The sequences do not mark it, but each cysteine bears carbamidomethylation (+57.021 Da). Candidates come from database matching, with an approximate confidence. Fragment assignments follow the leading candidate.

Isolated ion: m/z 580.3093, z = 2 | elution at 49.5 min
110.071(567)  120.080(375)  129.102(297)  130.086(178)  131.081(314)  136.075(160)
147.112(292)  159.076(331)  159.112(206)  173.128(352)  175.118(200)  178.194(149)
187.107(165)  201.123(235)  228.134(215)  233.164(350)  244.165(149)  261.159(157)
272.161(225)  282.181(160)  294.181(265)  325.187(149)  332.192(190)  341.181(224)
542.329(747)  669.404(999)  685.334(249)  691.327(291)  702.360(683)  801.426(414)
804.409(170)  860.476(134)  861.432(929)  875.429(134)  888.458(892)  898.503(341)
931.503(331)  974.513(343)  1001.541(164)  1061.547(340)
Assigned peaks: 888.458 -> y8, 542.329 -> y5, 702.360 -> y6, 801.426 -> y7, 159.076 -> b2, 131.081 -> a2, 129.102 -> y1-H2O, 147.112 -> y1, 685.334 -> y6-NH3, 201.123 -> y2-NH3, 272.161 -> b3, 341.181 -> b4-H2O, 228.134 -> int. LN, 159.112 -> int. SV-CO, 332.192 -> y3, 130.086 -> y1-NH3, 187.107 -> int. SV, 1001.541 -> y9, 244.165 -> a3, 325.187 -> int. PLN
Candidate: SALSVCPLNAK
Match confidence: very high
PTMs: only the fixed ones
Molecular formula: C49H86N14O16S
Theoretical neutral mass: 1158.6067 Da
Precursor error: -2.3 ppm
Explained intensity: 48%
Neutral mass: 1158.604 Da
Order not shown by the fragments: S1-A2, P7-L8, N9-A10

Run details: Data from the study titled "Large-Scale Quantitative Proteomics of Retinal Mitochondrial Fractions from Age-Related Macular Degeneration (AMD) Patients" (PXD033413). This sample is of Homo sapiens origin. Sample conditions: material: retinal pigment epithelium, organelle-enriched fraction; clinical group: early AMD (Minnesota Grading System stage 2). Protein cleavage by trypsin. What were the spectra measured on? Orbitrap Fusion Lumos.